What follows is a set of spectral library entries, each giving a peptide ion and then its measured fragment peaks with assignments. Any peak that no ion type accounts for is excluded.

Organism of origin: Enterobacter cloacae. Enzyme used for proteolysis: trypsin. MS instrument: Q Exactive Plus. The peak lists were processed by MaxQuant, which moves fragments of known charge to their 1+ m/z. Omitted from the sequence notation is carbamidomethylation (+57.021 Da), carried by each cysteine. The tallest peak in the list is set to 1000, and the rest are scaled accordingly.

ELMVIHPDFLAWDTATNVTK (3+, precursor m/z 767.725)
159.092 <769> "Imm-W"
215.139 <396> "a2"
230.129 <49> "internal AW-CO"
243.134 <185> "b2"
248.161 <151> "y2"
251.151 <60> "internal IH"
258.124 <80> "internal AW"
302.114 <95> "internal WD"
347.229 <64> "y3"
350.219 <54> "internal VIH"
356.165 <106> "b3-H2O"
374.177 <66> "b3"
455.233 <99> "b4-H2O"
461.273 <100> "y4"
473.243 <80> "b4"
481.261 <87> "internal MVIH"
562.320 <278> "y5"
633.358 <299> "y6"
695.392 <59> "a6"
705.376 <250> "b6-H2O"
716.393 <63> "y7-H2O"
723.388 <250> "b6"
734.406 <602> "y7"
831.417 <192> "y8-H2O"
849.432 <1000> "y8"
917.456 <170> "b8-H2O"
1017.500 <94> "y9-H2O"
1018.487 <145> "y9-NH3"
1035.514 <620> "y9"
1054.538 <62> "a9"
1064.525 <550> "b9-H2O"
1082.535 <252> "b9"
1106.548 <258> "y10"
1177.608 <367> "b10-H2O"
1195.619 <259> "b10"
1248.645 <493> "b11-H2O"
1266.656 <516> "b11"
1578.781 <266> "y14"
2059.036 <171> "y18"
ID confidence: secure

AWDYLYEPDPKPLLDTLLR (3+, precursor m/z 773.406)
175.120 <127> "y1"
189.087 <63> "internal DT-CO"
215.140 <80> "internal TL"
217.082 <172> "internal DT"
226.156 <247> "internal PK"
230.132 <168> "a2"
249.160 <70> "internal YL-CO"
258.125 <267> "b2"
277.155 <95> "internal YL"
279.099 <117> "internal DY"
293.114 <81> "internal YE"
302.115 <100> "internal WD"
330.167 <94> "internal LDT"
373.154 <275> "b3"
392.183 <173> "internal DYL"
502.343 <101> "y4"
689.419 <213> "y12++"
892.006 <69> "y15++"
940.588 <946> "y8"
1165.734 <1000> "y10"
1377.816 <327> "y12"
1488.867 <106> "y13-H2O"
1669.925 <444> "y14"
1946.076 <196> "y16"
2061.104 <442> "y17"
ID confidence: secure

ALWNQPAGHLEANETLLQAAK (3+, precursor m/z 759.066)
157.134 <206> "a2"
159.092 <592> "Imm-W"
185.129 <97> "b2"
201.124 <46> "y2-NH3"
218.150 <55> "y2"
243.109 <50> "internal NQ"
289.188 <113> "y3"
301.131 <144> "internal WN"
363.179 <46> "internal PAGH"
371.207 <40> "b3"
400.220 <46> "y4-NH3"
417.247 <62> "y4"
429.190 <65> "internal WNQ"
476.263 <66> "internal PAGHL"
605.306 <78> "internal PAGHLE"
643.415 <60> "y6"
744.463 <106> "y7"
873.505 <40> "y8"
987.543 <116> "y9"
1058.585 <172> "y10"
1187.637 <194> "y11"
1565.828 <43> "y15"
1644.870 <83> "y16-H2O"
1662.888 <1000> "y16"
1773.920 <533> "y17-NH3"
1904.985 <271> "y18"
2074.039 <74> "y19-NH3"
2091.067 <139> "y19"
ID confidence: secure